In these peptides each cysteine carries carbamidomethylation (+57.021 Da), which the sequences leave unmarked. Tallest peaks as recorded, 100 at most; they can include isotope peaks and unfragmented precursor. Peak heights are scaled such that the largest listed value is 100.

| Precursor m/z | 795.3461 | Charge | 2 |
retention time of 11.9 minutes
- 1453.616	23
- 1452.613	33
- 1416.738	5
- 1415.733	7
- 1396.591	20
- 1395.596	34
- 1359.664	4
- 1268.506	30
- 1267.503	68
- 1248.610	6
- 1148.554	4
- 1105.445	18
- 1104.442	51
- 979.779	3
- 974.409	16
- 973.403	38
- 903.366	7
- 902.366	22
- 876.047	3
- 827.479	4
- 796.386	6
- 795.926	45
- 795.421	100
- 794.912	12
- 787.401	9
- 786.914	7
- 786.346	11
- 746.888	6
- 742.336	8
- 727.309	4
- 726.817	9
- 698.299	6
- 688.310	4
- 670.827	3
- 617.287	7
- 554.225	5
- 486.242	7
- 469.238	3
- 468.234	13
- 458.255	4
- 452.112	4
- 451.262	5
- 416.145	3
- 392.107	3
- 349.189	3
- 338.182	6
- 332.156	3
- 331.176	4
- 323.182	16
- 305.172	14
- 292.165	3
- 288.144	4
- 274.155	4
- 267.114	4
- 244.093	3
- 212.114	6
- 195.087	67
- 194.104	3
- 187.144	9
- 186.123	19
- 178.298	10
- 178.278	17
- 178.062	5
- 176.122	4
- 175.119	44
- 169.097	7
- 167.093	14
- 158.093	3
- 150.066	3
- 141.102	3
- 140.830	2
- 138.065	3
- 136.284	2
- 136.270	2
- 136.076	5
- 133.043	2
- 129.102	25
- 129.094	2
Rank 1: HGKYMACCMLYR
Est. probability: 99%
Mods: only the fixed ones
Calculated mass: 1588.6771 Da
Share of listed intensity explained: 63%
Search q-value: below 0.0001
Residues whose order the peaks leave open: C8-M9
Fragment annotation: immonium C(cam) 133.04, immonium Y 136.08, y1-NH3 158.09, a2 167.09, y1 175.12, y1 iso1 176.12, int(GK) 186.12, b2 195.09, int(KY) 292.17, b3-H2O 305.17, b3 323.18, y2 338.18, int(GKY) 349.19, int(ACC) 392.11, y3 451.26, b4-H2O 468.23, b4-H2O iso1 469.24, b4 486.24, b5 617.29, y10++ 698.30, y11++ 726.82, y5 742.34, p-H2O++ 786.35, y6 902.37, y6 iso1 903.37, y7 973.40, y7 iso1 974.41, y8 1104.44, y8 iso1 1105.45, y9 1267.50, y9 iso1 1268.51, y10 1395.60, y10 iso1 1396.59, y11 1452.61, y11 iso1 1453.62

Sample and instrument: The sample material stems from Mus musculus. Conditions of this sample: material: chromatoid body from testis; genotype: control (Smg6 floxed, Ngn3-Cre negative); extract: DDX4 immunoprecipitation (chromatoid body isolation). Proteolytic enzyme: trypsin. Instrument and fragmentation method: LTQ Orbitrap Elite, HCD.